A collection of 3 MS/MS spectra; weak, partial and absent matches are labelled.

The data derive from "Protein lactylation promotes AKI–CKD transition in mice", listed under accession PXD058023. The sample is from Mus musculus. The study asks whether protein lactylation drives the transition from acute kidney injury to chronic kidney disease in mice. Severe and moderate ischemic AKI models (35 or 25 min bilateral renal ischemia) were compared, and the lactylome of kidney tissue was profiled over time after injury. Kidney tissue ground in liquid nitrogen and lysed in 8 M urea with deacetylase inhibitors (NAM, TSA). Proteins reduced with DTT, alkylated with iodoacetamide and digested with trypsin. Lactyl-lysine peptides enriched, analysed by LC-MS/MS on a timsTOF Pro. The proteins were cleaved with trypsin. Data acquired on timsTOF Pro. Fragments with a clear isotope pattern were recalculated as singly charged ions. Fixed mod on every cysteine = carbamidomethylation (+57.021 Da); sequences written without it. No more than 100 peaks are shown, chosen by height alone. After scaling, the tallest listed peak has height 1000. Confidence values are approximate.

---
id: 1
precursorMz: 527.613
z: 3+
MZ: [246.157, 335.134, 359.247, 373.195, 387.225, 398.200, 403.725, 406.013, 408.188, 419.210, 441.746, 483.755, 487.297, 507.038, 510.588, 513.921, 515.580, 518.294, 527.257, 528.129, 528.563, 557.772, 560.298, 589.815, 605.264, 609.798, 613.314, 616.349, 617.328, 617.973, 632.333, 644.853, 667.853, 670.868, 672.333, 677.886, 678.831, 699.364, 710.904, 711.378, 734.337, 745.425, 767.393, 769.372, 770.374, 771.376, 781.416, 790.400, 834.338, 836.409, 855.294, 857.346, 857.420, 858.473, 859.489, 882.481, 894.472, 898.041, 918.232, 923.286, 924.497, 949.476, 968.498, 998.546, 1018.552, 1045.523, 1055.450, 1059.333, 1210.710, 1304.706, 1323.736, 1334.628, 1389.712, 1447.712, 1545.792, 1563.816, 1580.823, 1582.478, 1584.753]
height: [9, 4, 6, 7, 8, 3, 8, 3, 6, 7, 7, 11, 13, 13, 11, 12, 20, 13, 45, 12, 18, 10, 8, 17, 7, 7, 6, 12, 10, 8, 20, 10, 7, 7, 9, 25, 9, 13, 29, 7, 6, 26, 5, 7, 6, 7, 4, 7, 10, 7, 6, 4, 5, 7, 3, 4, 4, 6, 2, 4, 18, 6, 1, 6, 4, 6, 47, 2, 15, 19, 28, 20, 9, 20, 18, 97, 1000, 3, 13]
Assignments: y8²⁺ at 441.746 | y5 at 518.294 | y6 at 632.333 | b5 at 699.364 | y12²⁺ at 710.904 | y7 at 745.425 | b6 at 836.409 | y8 at 882.481 | b7 at 949.476 | b8-H2O at 1045.523 | y11 at 1323.736 | prec at 1580.823
ID: CPNLK(hib)HLNLSGNK (35%)

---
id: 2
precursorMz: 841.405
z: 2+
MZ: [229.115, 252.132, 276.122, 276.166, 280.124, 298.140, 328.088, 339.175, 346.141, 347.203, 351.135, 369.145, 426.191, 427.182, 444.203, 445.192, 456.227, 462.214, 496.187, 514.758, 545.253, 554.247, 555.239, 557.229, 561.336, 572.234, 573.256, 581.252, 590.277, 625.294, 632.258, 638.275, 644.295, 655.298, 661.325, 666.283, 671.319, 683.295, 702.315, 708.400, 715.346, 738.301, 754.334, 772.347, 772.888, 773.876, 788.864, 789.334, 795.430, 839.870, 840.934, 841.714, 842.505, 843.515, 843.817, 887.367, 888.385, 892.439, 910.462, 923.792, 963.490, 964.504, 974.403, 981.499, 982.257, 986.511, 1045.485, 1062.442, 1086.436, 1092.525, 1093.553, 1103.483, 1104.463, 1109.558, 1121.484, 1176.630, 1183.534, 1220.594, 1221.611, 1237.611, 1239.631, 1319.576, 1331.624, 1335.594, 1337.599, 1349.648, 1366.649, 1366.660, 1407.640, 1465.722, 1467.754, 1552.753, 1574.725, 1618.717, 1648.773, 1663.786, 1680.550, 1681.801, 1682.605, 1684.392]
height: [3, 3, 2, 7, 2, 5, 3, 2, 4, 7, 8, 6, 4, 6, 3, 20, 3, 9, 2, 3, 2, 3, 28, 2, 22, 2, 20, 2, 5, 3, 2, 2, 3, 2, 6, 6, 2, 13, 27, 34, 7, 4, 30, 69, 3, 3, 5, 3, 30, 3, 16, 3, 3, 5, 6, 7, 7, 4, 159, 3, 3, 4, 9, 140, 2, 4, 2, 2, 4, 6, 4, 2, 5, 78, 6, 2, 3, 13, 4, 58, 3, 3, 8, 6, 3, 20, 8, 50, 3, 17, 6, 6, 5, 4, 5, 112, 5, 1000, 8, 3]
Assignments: y2 at 276.166 | b3-H2O at 298.140 | y3 at 347.203 | b4-H2O at 427.182 | b4 at 445.192 | a5 at 545.253 | b5-H2O at 555.239 | y4 at 561.336 | b5 at 573.256 | b6-H2O at 683.295 | y5 at 708.400 | b7-H2O at 754.334 | b7 at 772.347 | y6 at 795.430 | b8 at 887.367 | y7 at 910.462 | y8-H2O at 963.490 | b9 at 974.403 | y8 at 981.499 | y9-NH3 at 1092.525 | y9 at 1109.558 | b10 at 1121.484 | y10-NH3 at 1220.594 | y10 at 1237.611 | b11 at 1335.594 | y11-NH3 at 1349.648 | y11 at 1366.660 | y12 at 1465.722 | y13 at 1552.753 | prec at 1681.801
ID: ESVEQQADSFK(hib)ATR (90%)
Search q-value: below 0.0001

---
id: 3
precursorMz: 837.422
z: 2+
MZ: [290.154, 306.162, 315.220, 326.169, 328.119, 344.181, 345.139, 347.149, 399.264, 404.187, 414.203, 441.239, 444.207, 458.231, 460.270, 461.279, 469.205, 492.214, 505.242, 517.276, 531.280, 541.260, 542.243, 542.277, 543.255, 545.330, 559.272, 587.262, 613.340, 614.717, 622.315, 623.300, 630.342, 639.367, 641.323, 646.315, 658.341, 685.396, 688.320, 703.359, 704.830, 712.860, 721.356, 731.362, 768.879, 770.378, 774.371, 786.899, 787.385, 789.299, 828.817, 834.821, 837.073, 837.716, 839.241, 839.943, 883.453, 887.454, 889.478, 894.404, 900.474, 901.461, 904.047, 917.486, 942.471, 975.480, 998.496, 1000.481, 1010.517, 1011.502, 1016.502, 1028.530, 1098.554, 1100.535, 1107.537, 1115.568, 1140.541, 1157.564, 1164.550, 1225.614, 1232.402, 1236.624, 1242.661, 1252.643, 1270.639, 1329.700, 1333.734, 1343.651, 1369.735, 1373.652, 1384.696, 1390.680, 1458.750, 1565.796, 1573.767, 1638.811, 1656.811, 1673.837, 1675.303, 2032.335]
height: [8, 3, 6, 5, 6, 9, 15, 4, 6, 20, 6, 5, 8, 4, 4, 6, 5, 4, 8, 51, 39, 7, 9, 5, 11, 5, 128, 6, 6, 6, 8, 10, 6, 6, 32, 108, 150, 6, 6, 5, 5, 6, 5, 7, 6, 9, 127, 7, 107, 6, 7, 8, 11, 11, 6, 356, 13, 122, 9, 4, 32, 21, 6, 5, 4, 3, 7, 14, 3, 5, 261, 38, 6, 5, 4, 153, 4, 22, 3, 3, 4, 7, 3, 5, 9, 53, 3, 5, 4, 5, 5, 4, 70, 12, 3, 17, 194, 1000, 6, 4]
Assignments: internal-EK(hib)-H2O at 326.169 | b3-NH3 at 328.119 | internal-EK(hib) at 344.181 | b3 at 345.139 | y3 at 404.187 | y4 at 517.276 | a4 at 531.280 | b4-H2O at 541.260 | b4-NH3 at 542.243 | b4 at 559.272 | a5 at 630.342 | b5-NH3 at 641.323 | y5 at 646.315 | b5 at 658.341 | y11-NH3²⁺ at 721.356 | y6 at 774.371 | y12²⁺ at 786.899 | b6 at 787.385 | b7-NH3 at 883.453 | y7 at 887.454 | b7 at 900.474 | y8-H2O at 998.496 | b8-H2O at 1010.517 | b8-NH3 at 1011.502 | y8 at 1016.502 | b8 at 1028.530 | y9-NH3 at 1098.554 | y9 at 1115.568 | b9-NH3 at 1140.541 | b9 at 1157.564 | a10 at 1242.661 | b10-H2O at 1252.643 | b10 at 1270.639 | y10 at 1329.700 | b11 at 1384.696 | y11 at 1458.750 | prec at 1673.837
ID: TNEK(hib)VELQELNDR (90%)
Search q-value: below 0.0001